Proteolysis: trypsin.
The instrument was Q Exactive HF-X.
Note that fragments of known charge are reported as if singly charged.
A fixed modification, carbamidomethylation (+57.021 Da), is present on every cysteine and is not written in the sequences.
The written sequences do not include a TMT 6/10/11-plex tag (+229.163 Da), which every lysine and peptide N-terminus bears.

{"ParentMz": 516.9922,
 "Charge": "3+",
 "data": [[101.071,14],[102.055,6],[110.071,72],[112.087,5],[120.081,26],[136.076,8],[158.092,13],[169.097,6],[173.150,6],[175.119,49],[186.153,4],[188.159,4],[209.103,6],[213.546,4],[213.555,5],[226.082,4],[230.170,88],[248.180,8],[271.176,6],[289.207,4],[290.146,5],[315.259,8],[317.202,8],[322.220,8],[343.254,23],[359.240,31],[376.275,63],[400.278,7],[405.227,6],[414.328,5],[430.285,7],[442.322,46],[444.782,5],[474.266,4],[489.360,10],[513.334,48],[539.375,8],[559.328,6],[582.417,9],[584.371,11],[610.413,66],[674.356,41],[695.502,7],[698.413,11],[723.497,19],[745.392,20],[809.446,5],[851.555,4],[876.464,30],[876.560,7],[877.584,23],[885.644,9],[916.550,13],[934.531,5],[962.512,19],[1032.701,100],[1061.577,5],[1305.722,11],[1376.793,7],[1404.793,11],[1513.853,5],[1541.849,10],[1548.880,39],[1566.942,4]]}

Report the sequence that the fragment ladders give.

A neutral mass of 1547.955 Da follows from the precursor at m/z 516.9922 with charge 3+.

y ions read from the C-terminal end; the starting point is water plus a proton (19.018):
y1 376.275: +357.257 = K(+229.16)
y2 513.334: +137.059 = H
y3 584.371: +71.037 = A
y4 698.413: +114.042 = N
Going from the last y ion to the whole peptide (MH+): 850.55 = a stretch that the mass alone does not identify

b ions in order from the N-terminus, measured from a proton (1.007):
b1 343.254: +342.247 = L/I with the terminal +229.16
b2 442.322: +99.068 = V
b3 539.375: +97.053 = P
b4 610.413: +71.038 = A
b5 723.497: +113.084 = L/I
b6 851.555: +128.058 = Q

Calculated mass 1547.955 Da; matched peptide LVPAIQNAHK. The ladders do not distinguish L from I.

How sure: 0.99
Peak assignments:
| m/z | ion |
|---|---|
| 376.275 | y1 |
| 513.334 | y2 |
| 584.371 | y3 |
| 698.413 | y4 |
| 343.254 | b1 |
| 442.322 | b2 |
| 539.375 | b3 |
| 610.413 | b4 |
| 723.497 | b5 |
| 851.555 | b6 |
| 809.446 | y5-NH3 |
| 405.227 | y5-NH3++ |
| 315.259 | a1 |
| 414.328 | a2 |
| 582.417 | a4 |
| 695.502 | a5 |
| 101.071 | immonium Q |
| 110.071 | immonium H |
| 230.170 | intact tag |